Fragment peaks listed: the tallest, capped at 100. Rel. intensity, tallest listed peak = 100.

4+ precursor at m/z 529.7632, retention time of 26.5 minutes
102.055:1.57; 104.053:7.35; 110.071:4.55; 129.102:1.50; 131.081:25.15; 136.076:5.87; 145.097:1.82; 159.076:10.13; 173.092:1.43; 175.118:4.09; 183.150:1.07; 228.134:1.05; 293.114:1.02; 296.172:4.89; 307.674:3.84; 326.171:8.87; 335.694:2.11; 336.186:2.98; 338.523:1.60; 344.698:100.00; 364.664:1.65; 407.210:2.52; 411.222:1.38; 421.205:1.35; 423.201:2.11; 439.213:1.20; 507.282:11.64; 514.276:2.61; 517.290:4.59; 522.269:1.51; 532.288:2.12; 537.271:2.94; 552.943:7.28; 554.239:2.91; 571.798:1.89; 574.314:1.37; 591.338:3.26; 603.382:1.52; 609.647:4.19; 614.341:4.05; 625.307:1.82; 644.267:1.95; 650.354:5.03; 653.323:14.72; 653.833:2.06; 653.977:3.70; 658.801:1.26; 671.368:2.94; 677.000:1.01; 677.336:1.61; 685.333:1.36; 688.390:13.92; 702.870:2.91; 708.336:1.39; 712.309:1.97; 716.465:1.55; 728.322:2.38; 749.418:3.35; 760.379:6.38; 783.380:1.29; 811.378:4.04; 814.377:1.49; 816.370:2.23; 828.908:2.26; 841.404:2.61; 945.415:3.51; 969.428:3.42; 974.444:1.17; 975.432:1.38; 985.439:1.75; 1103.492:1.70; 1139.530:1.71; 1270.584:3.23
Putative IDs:
  SAMGLHDVYEPLDPPYRR	almost certain, 99%
Formula: C94H142N26O28S
Calculated mass: 2115.0208 Da
Bonds covered: 12 of 17
Species: Akkermansia muciniphila
Measured neutral mass: 2115.024 Da
Order not fixed by the main ion series: G4-L5, P11-D13, P15-R17
Peak annotations: 175.118 y1; 591.338 y4; 296.172 y4(2+); 688.390 y5; 344.698 y5(2+); 507.282 y8(2+); 338.523 y8(3+); 571.798 y9(2+); 653.323 y10(2+); 702.870 y11(2+); 760.379 y12(2+); 828.908 y13(2+); 552.943 y13(3+); 609.647 y15(3+); 677.000 y17(3+); 159.076 b2; 712.309 b7; 811.378 b8; 974.444 b9; 1103.492 b10; 574.314 y4-NH3; 671.368 y5-NH3; 336.186 y5-NH3(2+); 131.081 a2; 783.380 a8; 293.114 internal YE; 326.171 internal PLD; 423.201 internal GLHD; 439.213 internal MGLH; 514.276 internal PPYR; 102.055 Imm-E; 104.053 Imm-M; 110.071 Imm-H; 136.076 Imm-Y; 677.336 y17(3+)+i
Probable co-eluting peptide: MKHMEAIVLSMTAK, 3+, precursor 530.61. Ions: 537.271 y5; 650.354 y6; 728.322 b6; 841.404 b7

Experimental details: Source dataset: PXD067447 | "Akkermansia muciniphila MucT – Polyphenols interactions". organism=Akkermansia muciniphila ATCC BAA-835. Sample details: strain: MucT (ATCC BAA-835); material: cells; medium: basal medium; treatment: vehicle control; time: 12 h. Proteins were subjected to digestion with trypsin. Acquisition details: instrument Orbitrap Exploris 480, fragmentation HCD.